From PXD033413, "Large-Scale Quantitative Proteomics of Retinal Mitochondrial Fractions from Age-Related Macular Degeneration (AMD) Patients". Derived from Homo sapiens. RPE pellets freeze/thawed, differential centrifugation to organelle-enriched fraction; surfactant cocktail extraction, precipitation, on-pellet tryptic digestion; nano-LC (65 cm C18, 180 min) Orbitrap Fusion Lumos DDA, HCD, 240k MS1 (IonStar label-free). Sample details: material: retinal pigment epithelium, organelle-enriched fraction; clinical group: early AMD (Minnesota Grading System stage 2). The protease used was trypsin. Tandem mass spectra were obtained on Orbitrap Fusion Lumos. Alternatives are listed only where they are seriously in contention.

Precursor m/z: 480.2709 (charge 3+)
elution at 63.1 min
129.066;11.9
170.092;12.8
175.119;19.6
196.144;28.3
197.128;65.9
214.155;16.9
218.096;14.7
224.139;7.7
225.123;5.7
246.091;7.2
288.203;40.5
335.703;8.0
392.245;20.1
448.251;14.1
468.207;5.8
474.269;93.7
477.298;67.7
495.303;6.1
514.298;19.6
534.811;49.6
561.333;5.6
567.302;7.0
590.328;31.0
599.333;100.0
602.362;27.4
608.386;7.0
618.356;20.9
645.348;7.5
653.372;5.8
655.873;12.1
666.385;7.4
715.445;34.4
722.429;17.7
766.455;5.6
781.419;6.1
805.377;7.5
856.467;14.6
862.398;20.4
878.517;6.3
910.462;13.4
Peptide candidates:
1. QIEDGLLRPELR (confidence 99%)
PTMs: none
Bond coverage: 9 of 11
From protein: Electrogenic sodium bicarbonate cotransporter 4 (SLC4A5, Q9BY07)
Location: 194-205
Species: Homo sapiens
Measured neutral mass: 1437.791 Da
Annotated peaks: 175.119 y1, 288.203 y2, 514.298 y4, 335.703 y5(2+), 392.245 y6(2+), 477.298 y8(2+), 534.811 y9(2+), 599.333 y10(2+), 655.873 y11(2+), 653.372 y5-NH3, 766.455 y6-NH3, 590.328 y10-H2O(2+), 224.139 b2-H2O, 225.123 b2-NH3, 468.207 b4-H2O, 567.302 b10-H2O(2+), 214.155 a2, 474.269 precursor-H2O(3+)